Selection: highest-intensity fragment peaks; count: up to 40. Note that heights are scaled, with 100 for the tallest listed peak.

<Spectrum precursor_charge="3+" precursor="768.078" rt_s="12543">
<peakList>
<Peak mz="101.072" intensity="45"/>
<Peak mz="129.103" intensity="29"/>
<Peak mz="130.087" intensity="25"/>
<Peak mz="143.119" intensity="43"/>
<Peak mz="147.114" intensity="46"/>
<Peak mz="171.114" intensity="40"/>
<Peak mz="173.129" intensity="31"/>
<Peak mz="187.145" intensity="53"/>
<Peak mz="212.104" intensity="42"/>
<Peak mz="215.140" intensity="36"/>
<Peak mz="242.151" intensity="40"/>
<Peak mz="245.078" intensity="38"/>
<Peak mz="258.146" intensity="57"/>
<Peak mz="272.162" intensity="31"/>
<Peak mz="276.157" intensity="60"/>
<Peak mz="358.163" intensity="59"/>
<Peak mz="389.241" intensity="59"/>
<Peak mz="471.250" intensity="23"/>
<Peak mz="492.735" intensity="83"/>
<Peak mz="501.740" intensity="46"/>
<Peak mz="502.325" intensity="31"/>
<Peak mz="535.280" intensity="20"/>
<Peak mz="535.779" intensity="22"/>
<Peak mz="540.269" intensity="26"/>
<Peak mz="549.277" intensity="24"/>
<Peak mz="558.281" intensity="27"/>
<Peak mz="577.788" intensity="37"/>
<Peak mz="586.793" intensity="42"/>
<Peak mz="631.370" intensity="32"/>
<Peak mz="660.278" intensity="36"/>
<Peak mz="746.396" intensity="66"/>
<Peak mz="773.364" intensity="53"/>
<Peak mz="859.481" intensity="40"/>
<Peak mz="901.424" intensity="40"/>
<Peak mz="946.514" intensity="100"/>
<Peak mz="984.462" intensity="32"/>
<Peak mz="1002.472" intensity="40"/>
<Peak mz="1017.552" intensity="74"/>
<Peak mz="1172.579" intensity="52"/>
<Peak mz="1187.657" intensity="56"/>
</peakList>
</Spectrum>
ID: DQREMLQTLGLASIDELIEK
Confidence: firm
PTMs: none; Elemental formula: C98H168N26O35S; Source protein: Glycine dehydrogenase (decarboxylating), mitochondrial (GLDC, P23378); Organism: Homo sapiens; Measured neutral mass: 2301.212 Da; Residues whose order the peaks leave open: D1-M5
Labelled peaks: 147.114 y1, 276.157 y2, 389.241 y3, 502.325 y4, 631.370 y5, 746.396 y6, 859.481 y7, 946.514 y8, 1017.552 y9, 1187.657 y11, 660.278 b5, 773.364 b6, 901.424 b7, 1002.472 b8, 501.740 b8²⁺, 558.281 b9²⁺, 1172.579 b10, 586.793 b10²⁺, 129.103 y1-H2O, 130.087 y1-NH3, 258.146 y2-H2O, 984.462 b8-H2O, 492.735 b8-H2O²⁺, 549.277 b9-H2O²⁺, 577.788 b10-H2O²⁺, 143.119 internal LG-CO, 171.114 internal LG, 187.145 internal TL-CO, 215.140 internal TL, 242.151 internal LQ, 245.078 internal DE, 272.162 internal TLG, 358.163 internal IDE, 471.250 internal IDEL, 101.072 immonium Q

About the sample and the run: The sample comes from Homo sapiens. The sample: method: Q Exactive, LC-MS/MS. The protease used was trypsin. Fragmentation mode: HCD.